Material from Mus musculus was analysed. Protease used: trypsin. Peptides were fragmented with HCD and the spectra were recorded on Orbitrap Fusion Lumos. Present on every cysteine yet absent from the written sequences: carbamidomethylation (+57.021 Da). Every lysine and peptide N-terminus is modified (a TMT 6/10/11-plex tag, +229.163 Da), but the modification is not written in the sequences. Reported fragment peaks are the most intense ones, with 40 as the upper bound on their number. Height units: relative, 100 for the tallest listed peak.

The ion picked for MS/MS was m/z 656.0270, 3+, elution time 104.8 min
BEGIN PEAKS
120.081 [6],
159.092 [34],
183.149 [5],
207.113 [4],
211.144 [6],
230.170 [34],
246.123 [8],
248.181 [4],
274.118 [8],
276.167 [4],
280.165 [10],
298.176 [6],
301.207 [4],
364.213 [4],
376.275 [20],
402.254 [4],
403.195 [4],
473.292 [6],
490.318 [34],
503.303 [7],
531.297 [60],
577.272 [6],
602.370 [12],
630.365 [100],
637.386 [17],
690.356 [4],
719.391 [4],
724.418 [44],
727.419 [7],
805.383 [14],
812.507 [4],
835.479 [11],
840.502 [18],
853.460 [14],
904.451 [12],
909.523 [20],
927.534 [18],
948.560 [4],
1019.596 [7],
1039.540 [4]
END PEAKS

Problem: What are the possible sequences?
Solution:
1. ATEVPLSWESFNK, probability 99%

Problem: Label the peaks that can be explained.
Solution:
| m/z | ion |
|---|---|
| 376.28 | y1 |
| 490.32 | y2 |
| 637.39 | y3 |
| 724.42 | y4 |
| 853.46 | y5 |
| 1039.54 | y6 |
| 301.21 | b1 |
| 402.25 | b2 |
| 531.30 | b3 |
| 630.37 | b4 |
| 727.42 | b5 |
| 840.50 | b6 |
| 927.53 | b7 |
| 473.29 | y2-NH3 |
| 909.52 | b7-H2O |
| 503.30 | a3 |
| 602.37 | a4 |
| 812.51 | a6 |
| 183.15 | int PL-CO |
| 211.14 | int PL |
| 246.12 | int SW-CO |
| 274.12 | int SW |
| 280.17 | int PLS-H2O |
| 298.18 | int PLS |
| 120.08 | F immonium |
| 159.09 | W immonium |
| 230.17 | cleaved tag |

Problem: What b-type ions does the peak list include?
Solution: b1, b2, b3, b4, b5, b6 and b7.

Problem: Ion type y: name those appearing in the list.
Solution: y1, y2, y3, y4, y5 and y6.

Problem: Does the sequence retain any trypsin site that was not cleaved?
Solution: The peptide contains none.